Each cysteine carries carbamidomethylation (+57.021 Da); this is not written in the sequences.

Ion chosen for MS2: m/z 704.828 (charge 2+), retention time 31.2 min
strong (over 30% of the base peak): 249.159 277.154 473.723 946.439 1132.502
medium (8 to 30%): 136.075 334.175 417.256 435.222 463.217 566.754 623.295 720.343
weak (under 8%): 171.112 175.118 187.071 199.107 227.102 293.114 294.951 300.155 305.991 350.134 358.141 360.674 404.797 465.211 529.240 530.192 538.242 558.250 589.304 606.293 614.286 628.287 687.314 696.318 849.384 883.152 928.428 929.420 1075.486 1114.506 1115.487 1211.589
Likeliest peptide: YLGQ(deam)PEMGDKNR (confidence 99%)
PTMs: deamidation on Q4
Molecular formula: C59H93N17O21S
Theoretical neutral mass: 1407.6453 Da
Protein: Mediator of RNA polymerase II transcription subunit 18 (MED18, Q9BUE0)
Residues: 87-98
Species: Homo sapiens
Stretches of unproven order: G8-D9, K10-N11
Peak annotations: Y immonium at 136.075, LG internal at 171.112, y1 at 175.118, GQ(deam) internal at 187.071, Q(deam)P-CO internal at 199.107, Q(deam)P internal at 227.102, a2 at 249.159, b2 at 277.154, LGQ(deam) internal at 300.155, b3 at 334.175, PEM internal at 358.141, y6++ at 360.674, y3 at 417.256, a4 at 435.222, b4 at 463.217, y8-NH3++ at 465.211, y8++ at 473.723, y9-H2O++ at 529.240, PEMGD internal at 530.192, y9++ at 538.242, y10++ at 566.754, y5 at 589.304, y11-H2O++ at 614.286, y11++ at 623.295, prec-NH3++ at 696.318, y6 at 720.343, y7 at 849.384, y8-H2O at 928.428, y8 at 946.439, y9 at 1075.486, y10 at 1132.502

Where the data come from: This sample is of Homo sapiens origin. The digestion used trypsin. The experiment used HCD for fragmentation.